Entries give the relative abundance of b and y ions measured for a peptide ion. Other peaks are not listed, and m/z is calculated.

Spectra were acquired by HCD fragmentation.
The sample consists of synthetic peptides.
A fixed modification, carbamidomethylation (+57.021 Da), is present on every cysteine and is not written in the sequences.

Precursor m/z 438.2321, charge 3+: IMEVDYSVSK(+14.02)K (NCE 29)
[147.113, 4%] = y1
[238.166, 1%] = y4^2
[245.132, 18%] = b2
[281.682, 2%] = y5^2
[289.223, 7%] = y2
[363.213, 23%] = y6^2
[374.174, 6%] = b3
[376.255, 38%] = y3
[420.727, 20%] = y7^2
[470.261, 26%] = y8^2
[473.243, 2%] = b4
[475.324, 31%] = y4
[534.782, 31%] = y9^2
[562.356, 74%] = y5
[588.270, 6%] = b5
[600.302, 48%] = y10^2
[725.419, 54%] = y6
[840.446, 100%] = y7
[939.515, 59%] = y8
[1068.557, 17%] = y9

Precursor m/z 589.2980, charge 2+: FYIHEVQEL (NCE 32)
[132.102, 68%] = y1
[261.145, 7%] = y2
[311.139, 22%] = b2
[345.666, 7%] = b5^2
[389.203, 2%] = y3
[395.200, 4%] = b6^2
[424.223, 3%] = b3
[459.229, 5%] = b7^2
[561.282, 40%] = b4
[617.314, 1%] = y5
[690.325, 100%] = b5
[754.373, 9%] = y6
[789.393, 79%] = b6
[867.457, 4%] = y7
[917.452, 41%] = b7
[1046.494, 16%] = b8

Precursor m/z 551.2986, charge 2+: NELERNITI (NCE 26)
[132.102, 27%] = y1
[233.150, 75%] = y2
[244.093, 59%] = b2
[357.177, 18%] = b3
[378.685, 10%] = b6^2
[435.227, 12%] = b7^2
[485.751, 36%] = b8^2
[642.321, 6%] = b5
[745.420, 50%] = y6
[756.363, 30%] = b6
[858.504, 100%] = y7
[869.448, 90%] = b7
[970.495, 25%] = b8

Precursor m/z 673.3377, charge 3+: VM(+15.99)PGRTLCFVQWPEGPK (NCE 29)
[147.113, 2%] = y1
[244.166, 2%] = y2
[247.111, 10%] = b2
[301.187, 5%] = y3
[466.228, 2%] = b8^2
[527.282, 11%] = y5
[539.762, 1%] = b9^2
[713.362, 6%] = y6
[837.925, 1%] = y14^2
[841.420, 6%] = y7
[886.451, 100%] = y15^2
[940.489, 3%] = y8
[959.969, 2%] = y16^2
[1078.517, 2%] = b9
[1087.557, 1%] = y9

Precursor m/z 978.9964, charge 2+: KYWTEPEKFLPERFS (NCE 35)
[292.166, 13%] = b2
[409.219, 18%] = y3
[478.245, 18%] = b3
[512.285, 2%] = y8^2
[538.262, 2%] = y4
[579.293, 9%] = b4
[625.332, 12%] = y10^2
[635.315, 54%] = y5
[689.854, 2%] = y11^2
[708.335, 20%] = b5
[740.378, 3%] = y12^2
[748.399, 21%] = y6
[833.417, 16%] = y13^2
[852.941, 3%] = b13^2
[895.467, 29%] = y7
[914.949, 9%] = y14^2
[926.475, 2%] = b14^2
[934.430, 2%] = b7
[1023.562, 25%] = y8
[1152.605, 6%] = y9
[1209.594, 1%] = b9
[1249.658, 100%] = y10
[1322.678, 2%] = b10
[1378.700, 12%] = y11
[1479.748, 10%] = y12

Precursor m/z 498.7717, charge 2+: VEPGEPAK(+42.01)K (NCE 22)
[229.118, 16%] = b2
[384.716, 100%] = y7^2
[449.237, 1%] = y8^2
[485.308, 3%] = y4
[671.372, 1%] = y6
[768.425, 25%] = y7

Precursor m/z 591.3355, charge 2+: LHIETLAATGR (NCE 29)
[175.119, 1%] = y1
[232.140, 1%] = y2
[251.150, 100%] = b2
[333.188, 2%] = y3
[364.234, 28%] = b3
[404.225, 5%] = y4
[475.262, 10%] = y5
[493.277, 6%] = b4
[534.793, 54%] = y10^2
[588.346, 8%] = y6
[594.325, 3%] = b5
[689.394, 17%] = y7
[707.409, 2%] = b6
[778.446, 1%] = b7
[818.437, 39%] = y8
[931.521, 68%] = y9

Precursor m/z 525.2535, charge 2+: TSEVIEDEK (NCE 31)
[147.113, 10%] = y1
[189.087, 57%] = b2
[276.155, 39%] = y2
[317.158, 6%] = y5^2
[318.130, 28%] = b3
[366.692, 2%] = y6^2
[391.182, 30%] = y3
[417.198, 11%] = b4
[431.214, 2%] = y7^2
[520.225, 53%] = y4
[530.282, 2%] = b5
[633.309, 100%] = y5
[732.377, 86%] = y6
[861.420, 86%] = y7
[948.452, 35%] = y8

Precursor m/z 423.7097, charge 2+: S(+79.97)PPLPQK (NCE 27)
[147.113, 8%] = y1
[275.171, 2%] = y2
[291.684, 8%] = y5^2
[340.211, 29%] = y6^2
[372.224, 60%] = y3
[485.308, 37%] = y4
[582.361, 100%] = y5
[679.414, 3%] = y6

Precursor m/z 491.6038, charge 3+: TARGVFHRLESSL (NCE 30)
[110.071, 7%] = immonium H
[132.102, 46%] = y1
[173.092, 3%] = b2
[219.134, 21%] = y2
[306.166, 2%] = y3
[329.193, 3%] = b3
[385.209, 4%] = b7^2
[421.230, 5%] = y7^2
[463.259, 16%] = b8^2
[485.283, 10%] = b5
[519.801, 5%] = b9^2
[584.323, 53%] = b10^2
[627.839, 50%] = b11^2
[632.352, 12%] = b6
[671.355, 100%] = b12^2
[704.394, 9%] = y6
[769.410, 3%] = b7
[841.453, 7%] = y7

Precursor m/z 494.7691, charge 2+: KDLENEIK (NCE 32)
[147.113, 62%] = y1
[244.129, 14%] = b2
[260.197, 54%] = y2
[357.213, 6%] = b3
[365.174, 2%] = b6^2
[389.239, 5%] = y3
[486.256, 81%] = b4
[503.282, 21%] = y4
[600.299, 9%] = b5
[632.325, 19%] = y5
[729.341, 38%] = b6
[745.409, 47%] = y6
[842.425, 14%] = b7
[860.436, 100%] = y7